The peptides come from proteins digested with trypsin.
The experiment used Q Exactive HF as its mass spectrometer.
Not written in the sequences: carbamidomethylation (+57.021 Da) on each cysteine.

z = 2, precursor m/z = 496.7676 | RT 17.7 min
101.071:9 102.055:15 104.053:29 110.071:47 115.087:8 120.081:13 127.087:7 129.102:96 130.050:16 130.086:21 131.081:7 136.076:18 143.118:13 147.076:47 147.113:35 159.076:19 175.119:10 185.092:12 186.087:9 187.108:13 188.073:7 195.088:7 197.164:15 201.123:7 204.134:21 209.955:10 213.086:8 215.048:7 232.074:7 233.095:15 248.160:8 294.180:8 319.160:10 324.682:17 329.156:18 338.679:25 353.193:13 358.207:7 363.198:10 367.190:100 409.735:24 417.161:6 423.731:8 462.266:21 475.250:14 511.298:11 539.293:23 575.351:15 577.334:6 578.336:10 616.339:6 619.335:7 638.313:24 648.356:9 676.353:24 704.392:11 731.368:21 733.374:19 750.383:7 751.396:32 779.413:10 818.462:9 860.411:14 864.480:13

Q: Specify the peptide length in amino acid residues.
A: A total of 9 residues.

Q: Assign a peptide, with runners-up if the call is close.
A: GRDPLHGIQ (prob. 99%)

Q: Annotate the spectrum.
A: 101.071 = Q immonium, 110.071 = H immonium, 130.050 = y1-NH3, 147.076 = y1, 329.156 = b3, 338.679 = b6²⁺, 367.190 = b7²⁺, 423.731 = b8²⁺, 511.298 = a5, 539.293 = b5, 648.356 = a6, 676.353 = b6, 733.374 = b7

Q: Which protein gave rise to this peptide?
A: Uncharacterized protein LOC116296656 (LOC116296656, A0A6P8I6C6, Actinia tenebrosa), residues 82 to 90.

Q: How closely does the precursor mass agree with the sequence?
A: Calculated m/z: 496.7672; error: +0.7 ppm.